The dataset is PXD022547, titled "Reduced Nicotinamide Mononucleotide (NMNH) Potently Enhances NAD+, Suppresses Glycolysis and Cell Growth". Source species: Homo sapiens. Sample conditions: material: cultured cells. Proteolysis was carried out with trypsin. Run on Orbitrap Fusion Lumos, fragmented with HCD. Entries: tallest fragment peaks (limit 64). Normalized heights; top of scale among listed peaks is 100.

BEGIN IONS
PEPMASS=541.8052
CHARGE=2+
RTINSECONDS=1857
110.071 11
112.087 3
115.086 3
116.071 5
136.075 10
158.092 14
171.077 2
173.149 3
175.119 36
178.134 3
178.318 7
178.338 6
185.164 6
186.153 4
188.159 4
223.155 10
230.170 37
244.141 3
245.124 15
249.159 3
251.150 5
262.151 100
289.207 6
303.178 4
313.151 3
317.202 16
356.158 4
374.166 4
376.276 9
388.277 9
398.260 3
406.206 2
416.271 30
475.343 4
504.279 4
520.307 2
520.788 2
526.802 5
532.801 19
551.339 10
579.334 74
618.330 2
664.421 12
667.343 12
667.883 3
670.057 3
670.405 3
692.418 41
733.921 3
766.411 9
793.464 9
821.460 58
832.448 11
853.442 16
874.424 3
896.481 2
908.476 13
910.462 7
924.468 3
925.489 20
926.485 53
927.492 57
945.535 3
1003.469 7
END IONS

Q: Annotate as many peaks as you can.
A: y1 +R (175.119) | y2 +S (262.151) | y4 +IE (504.279) | y5 +Y (667.343) | y6 +V (766.411) | b1 +(+229.16)-S (317.202) | b2 +V (416.271) | b3 +Y (579.334) | b4 +I (692.418) | b5 +E (821.460) | y1-NH3 (158.092) | y2-H2O (244.141) | y2-NH3 (245.124) | y3-NH3 (374.166) | b2-H2O (398.260) | a1 (289.207) | a2 (388.277) | a3 (551.339) | a4 (664.421) | a5 (793.464) | prec-H2O 2+ (532.801) | Imm-R-NH3 (112.087) | Imm-Y (136.075) | intact tag (230.170)

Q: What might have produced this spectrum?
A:
* (+229.16)-SVYIESR - 0.99

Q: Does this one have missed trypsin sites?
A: Missed cleavages: none.

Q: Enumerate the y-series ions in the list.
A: y1, y2, y4, y5 and y6.

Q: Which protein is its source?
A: Kinesin-like protein KIF20A (KIF20A, O95235), residues 244 to 250.

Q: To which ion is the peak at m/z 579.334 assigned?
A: The peak at m/z 579.334 is b3: the first 3 residues (SVY), charge 1+.